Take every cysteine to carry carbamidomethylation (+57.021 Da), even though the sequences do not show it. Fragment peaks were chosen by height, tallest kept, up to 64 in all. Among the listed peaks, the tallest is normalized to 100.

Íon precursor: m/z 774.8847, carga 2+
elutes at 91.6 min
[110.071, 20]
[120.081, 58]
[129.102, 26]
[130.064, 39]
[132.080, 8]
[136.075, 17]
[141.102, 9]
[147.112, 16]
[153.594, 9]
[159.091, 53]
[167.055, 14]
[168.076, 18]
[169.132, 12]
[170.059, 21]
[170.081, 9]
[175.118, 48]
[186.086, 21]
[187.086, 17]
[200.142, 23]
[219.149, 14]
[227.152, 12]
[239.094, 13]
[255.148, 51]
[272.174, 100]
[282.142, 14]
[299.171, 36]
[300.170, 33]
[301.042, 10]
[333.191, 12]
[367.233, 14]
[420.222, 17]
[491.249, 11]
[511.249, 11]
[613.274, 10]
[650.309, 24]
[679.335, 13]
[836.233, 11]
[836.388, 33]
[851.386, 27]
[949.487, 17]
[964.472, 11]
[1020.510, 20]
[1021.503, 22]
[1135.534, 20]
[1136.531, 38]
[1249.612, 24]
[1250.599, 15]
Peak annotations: y1 147.112, y2 333.191, y3 420.222, y6 679.335, y8 851.386, y9 964.472, y10++ 511.249, y12 1249.612, b2 300.170, y1-H2O 129.102, a2 272.174, immonium W 159.091
ID: WLLDGLGDSTASWK [very high, 99%]
Theoretical neutral mass: 1547.7620 Da
Precursor mass error: -4.6 ppm
Bonds covered: 8 of 13
Protein match: Phosphodiesterase/alkaline phosphatase D (NITMOv2_0926, A0A0K2G8U6)
Organism: Nitrospira moscoviensis
Order not shown by the fragments: W1-L2, L3-D4, G7-D8, S9-A11

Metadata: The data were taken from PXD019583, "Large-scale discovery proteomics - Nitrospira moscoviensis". The biological material was derived from Nitrospira moscoviensis. Soluble proteins: bead/sonication lysis, TCA precipitation, urea, DTT/IAM, trypsin, high pH RP fractionation (8 fractions). Membranes: French press, ultracentrifugation, DDM solubilisation, LysC/trypsin/chymotrypsin digests, Oasis HLB. Nano-LC DDA on Q Exactive Plus, duplicate injections. Digest: trypsin.